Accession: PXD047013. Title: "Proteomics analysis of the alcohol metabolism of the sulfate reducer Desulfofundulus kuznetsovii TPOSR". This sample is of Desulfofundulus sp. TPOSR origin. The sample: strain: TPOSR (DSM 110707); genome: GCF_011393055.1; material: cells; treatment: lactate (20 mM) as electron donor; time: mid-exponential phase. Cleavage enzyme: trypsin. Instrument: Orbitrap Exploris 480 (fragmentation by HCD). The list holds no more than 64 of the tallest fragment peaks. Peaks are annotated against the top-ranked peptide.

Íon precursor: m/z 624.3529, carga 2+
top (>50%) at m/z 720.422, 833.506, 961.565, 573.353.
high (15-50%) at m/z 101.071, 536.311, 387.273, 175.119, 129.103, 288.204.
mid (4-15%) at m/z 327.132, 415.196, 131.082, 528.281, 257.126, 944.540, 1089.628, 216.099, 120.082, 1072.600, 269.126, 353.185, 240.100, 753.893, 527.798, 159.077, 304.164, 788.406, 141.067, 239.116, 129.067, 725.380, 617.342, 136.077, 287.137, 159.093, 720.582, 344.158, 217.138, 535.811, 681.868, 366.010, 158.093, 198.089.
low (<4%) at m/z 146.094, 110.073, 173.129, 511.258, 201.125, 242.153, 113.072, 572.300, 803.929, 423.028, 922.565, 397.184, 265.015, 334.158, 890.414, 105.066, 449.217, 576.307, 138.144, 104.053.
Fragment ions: [(720.422, "y5"), (833.506, "y6"), (961.565, "y7"), (573.353, "y4"), (101.071, "imm. Q"), (387.273, "y3"), (175.119, "y1"), (288.204, "y2"), (415.196, "b4"), (131.082, "a2"), (528.281, "b5"), (257.126, "int. QQ"), (944.540, "y7-NH3"), (1089.628, "y8"), (216.099, "int. SQ"), (120.082, "imm. F"), (1072.600, "y8-NH3"), (269.126, "b3-H2O"), (159.077, "b2"), (141.067, "b2-H2O"), (287.137, "b3"), (159.093, "imm. W"), (344.158, "int. SQQ"), (158.093, "y1-NH3"), (198.089, "int. SQ-H2O"), (511.258, "b5-NH3"), (242.153, "int. QL"), (397.184, "b4-H2O"), (334.158, "int. FW")]
Match: ASQQLFWVLR
Probability correct: 99%
Modified residues: none | Molecular formula: C59H90N16O14 | Calculated monoisotopic mass: 1246.6822 Da | Precursor mass error: +7.2 ppm | Intensity explained: 73% | Bonds covered: 8 of 9 | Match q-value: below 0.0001 | From protein: 5'-methylthioadenosine phosphorylase (SAMN02745219_00938, A0A1M6DJF8) | Residues: 79-88